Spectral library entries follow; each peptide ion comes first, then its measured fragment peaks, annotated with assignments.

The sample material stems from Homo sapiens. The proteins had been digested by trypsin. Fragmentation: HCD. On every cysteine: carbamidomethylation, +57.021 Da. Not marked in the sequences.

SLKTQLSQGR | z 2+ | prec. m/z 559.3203
129.1026: 1000
159.0773: 12
173.1288: 357 [a2]
175.1191: 51 [y1]
185.1283: 14
196.1449: 38
197.1290: 39
200.1392: 12
201.1235: 75 [b2]
212.1396: 17
214.1553: 39
224.1392: 14
230.1134: 19 [int(TQ)]
232.1402: 19 [y2]
242.1864: 46 [int(LK)]
329.2183: 34 [b3]
360.1987: 18 [y3]
368.2293: 40
394.2455: 21
412.2552: 13 [b4-H2O]
416.2251: 18
430.2652: 72 [b4]
447.2315: 217 [y4]
450.2568: 61 [y8-H2O++]
450.7520: 56 [y8-NH3++]
459.2624: 477 [y8++]
471.2911: 12 [int(LKTQ)]
503.2937: 14
515.3007: 13
515.8046: 45 [y9++]
550.3132: 131 [parent-H2O++]
670.3641: 16 [y6-H2O]
688.3749: 296 [y6]
718.3853: 12
754.3912: 12
771.4120: 81 [y7-H2O]
789.4222: 821 [y7]
805.4155: 47
876.4557: 103
899.5031: 15 [y8-H2O]
917.5168: 215 [y8]
Assignment confidence: 99%

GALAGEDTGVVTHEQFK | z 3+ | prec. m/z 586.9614
120.0813: 114 [imm F]
129.0661: 271 [b2]
129.1026: 334 [y1-H2O]
130.0864: 67 [y1-NH3]
136.0759: 324
141.0660: 142
147.1131: 272 [y1]
157.1339: 294 [int(AL-CO)]
171.1497: 90
173.1288: 85 [int(VT-CO)]
175.1192: 520
185.1288: 292 [int(AL)]
187.0719: 181 [int(GE)]
187.1444: 790
197.1287: 258
199.1808: 270
201.0873: 84
201.1238: 79 [int(VT)]
215.1395: 369
227.1761: 149
242.1500: 1000 [b3]
284.1863: 67
285.1932: 80 [a4]
294.1820: 168 [y2]
302.0990: 154 [int(GED)]
313.1871: 88 [b4]
373.1725: 143 [int(DTGV)]
378.9269: 182
385.2094: 203
488.7550: 432
531.2894: 73
551.2834: 78 [y4]
555.3016: 237
559.2390: 72
573.3016: 289 [y10++]
578.2930: 272
630.3572: 173
630.8153: 181 [y11++]
634.3299: 85
635.3195: 76
635.8276: 84
677.4363: 76
688.3400: 282 [y5]
710.3397: 70
715.3429: 85
715.8591: 197
716.3648: 289
717.3567: 89
717.8536: 162
723.8464: 631 [y13++]
751.3601: 67
759.3662: 633 [y14++]
766.8772: 269
772.4047: 297
773.3886: 257
773.8975: 340
789.3886: 466 [y6]
873.4446: 69
888.4580: 722 [y7]
929.5060: 85
987.5277: 83 [y8]
1044.5464: 410 [y9]
1145.5903: 192 [y10]
1260.6190: 82 [y11]
Assignment confidence: 99%

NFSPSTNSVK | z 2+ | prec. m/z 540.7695
120.0811: 426 [imm F]
129.1025: 205 [y1-H2O]
130.0653: 97
130.0865: 77 [y1-NH3]
136.0759: 85
147.1129: 153 [y1]
172.0716: 59
175.0865: 123
175.1193: 103
185.0923: 33 [int(SP)]
189.0877: 38 [int(ST)]
201.1239: 32
217.0972: 219 [int(FS-H2O)]
225.0984: 157
234.1237: 947 [a2]
235.1078: 40 [int(FS)]
245.0922: 292 [b2-NH3]
258.1450: 70
262.1187: 647 [b2]
276.1558: 70
290.1141: 94
301.0599: 96
302.0596: 37
315.0988: 29
332.1249: 77 [b3-NH3]
338.1820: 38
349.1505: 181 [b3]
366.6977: 328 [y7++]
375.2234: 35
378.3812: 69
392.0681: 30
401.2090: 66 [y8-H2O++]
407.2037: 33
414.2718: 103
415.2112: 70
447.2111: 31
447.2555: 67 [y4]
487.2150: 37 [int(PSTNS)]
488.7394: 62
489.2777: 139
491.7368: 30
523.2534: 41
531.7691: 38 [parent-H2O++]
548.3073: 80 [y5]
564.2916: 35
568.2733: 35
575.3051: 38
611.8194: 31
618.3221: 178
635.3366: 161 [y6]
655.3058: 39
688.3917: 34
691.3756: 33
692.3810: 93
705.2329: 30
715.3708: 32
729.3530: 31
732.3893: 1000 [y7]
746.3817: 123
801.4110: 40 [y8-H2O]
807.4083: 62
819.4207: 898 [y8]
829.4130: 62
976.4708: 102
Assignment confidence: 99%

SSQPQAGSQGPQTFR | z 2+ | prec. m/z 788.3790
129.0522: 18
129.0661: 20 [int(AG)]
132.0705: 18
157.0609: 35 [b2-H2O]
175.1193: 234 [y1]
187.0719: 21
197.0353: 32
198.1242: 84 [int(QP-CO)]
209.0925: 21
226.1189: 279 [int(QP)]
244.0925: 32
259.1406: 22
285.1201: 74 [b3-H2O]
297.1566: 130 [int(PQA)]
303.1310: 34 [b3]
322.1877: 43 [y2]
337.1511: 99
375.2352: 127
377.2149: 118
378.6688: 84
396.1510: 27
408.1880: 34
423.2371: 33 [y3]
506.2570: 37
515.7677: 26
569.2669: 30 [int(PQAGSQ)]
572.3105: 151
579.7866: 33 [y11-H2O++]
581.2675: 30 [b6-H2O]
599.2821: 33 [b6]
605.3251: 29
619.8012: 59
622.8325: 131
628.3132: 39 [y12-H2O++]
628.8063: 83 [y12-NH3++]
629.3065: 104 [y12-NH3++ iso1]
637.3183: 1000 [y12++]
648.3481: 96 [y5]
685.8579: 78
692.3418: 168 [y13-H2O++]
694.8600: 658
705.3664: 265 [y6]
705.4569: 119
719.3701: 133
748.3782: 103
752.8755: 30
765.8785: 39
769.8806: 76
770.3810: 128
778.8872: 319
833.4248: 84 [y7]
920.4587: 90 [y8]
929.4785: 35
959.4677: 31 [y9-H2O]
977.4809: 524 [y9]
1030.5277: 177
1048.5171: 477 [y10]
1143.6130: 29
1176.5730: 69 [y11]
1198.5692: 101
1256.6052: 42 [y12-NH3]
1273.6281: 688 [y12]
Assignment confidence: 99%